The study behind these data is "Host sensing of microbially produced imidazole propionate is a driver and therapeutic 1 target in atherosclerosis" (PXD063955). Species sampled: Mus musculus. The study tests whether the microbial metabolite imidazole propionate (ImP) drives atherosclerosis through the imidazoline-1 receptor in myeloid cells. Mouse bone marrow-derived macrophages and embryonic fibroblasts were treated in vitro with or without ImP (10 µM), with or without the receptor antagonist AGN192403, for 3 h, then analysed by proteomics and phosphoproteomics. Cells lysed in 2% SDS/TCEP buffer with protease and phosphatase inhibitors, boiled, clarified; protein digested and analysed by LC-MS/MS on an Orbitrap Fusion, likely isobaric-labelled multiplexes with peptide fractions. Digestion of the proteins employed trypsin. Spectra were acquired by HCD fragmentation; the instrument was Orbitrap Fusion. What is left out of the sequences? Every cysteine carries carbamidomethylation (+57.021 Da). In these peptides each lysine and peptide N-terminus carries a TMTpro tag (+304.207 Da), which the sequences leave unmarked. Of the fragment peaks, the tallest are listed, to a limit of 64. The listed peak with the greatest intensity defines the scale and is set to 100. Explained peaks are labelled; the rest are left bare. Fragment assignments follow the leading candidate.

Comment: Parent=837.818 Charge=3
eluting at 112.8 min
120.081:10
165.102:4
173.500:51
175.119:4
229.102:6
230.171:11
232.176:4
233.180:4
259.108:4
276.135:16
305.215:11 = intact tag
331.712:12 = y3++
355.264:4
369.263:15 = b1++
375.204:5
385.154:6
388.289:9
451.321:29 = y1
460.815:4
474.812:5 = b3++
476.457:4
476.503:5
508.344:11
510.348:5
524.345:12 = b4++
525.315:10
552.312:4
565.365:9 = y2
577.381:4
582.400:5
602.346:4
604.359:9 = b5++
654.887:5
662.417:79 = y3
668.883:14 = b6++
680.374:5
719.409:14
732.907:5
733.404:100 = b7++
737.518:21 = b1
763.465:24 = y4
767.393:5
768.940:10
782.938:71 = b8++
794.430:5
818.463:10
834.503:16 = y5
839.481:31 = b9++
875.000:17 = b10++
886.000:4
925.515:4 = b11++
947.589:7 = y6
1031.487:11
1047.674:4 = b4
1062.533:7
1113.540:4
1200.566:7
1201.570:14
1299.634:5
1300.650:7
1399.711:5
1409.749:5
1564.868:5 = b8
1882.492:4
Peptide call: KPNVCEEVLATPNK
Assignment confidence: near certain
Could also be: nothing close
Mods: only the fixed ones; Chemical formula: C92[13C]21H190N22[15N]6O32S; Monoisotopic mass: 2510.4348 Da; Bonds covered: 12 of 13; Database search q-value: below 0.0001; Measured neutral mass: 2510.432 Da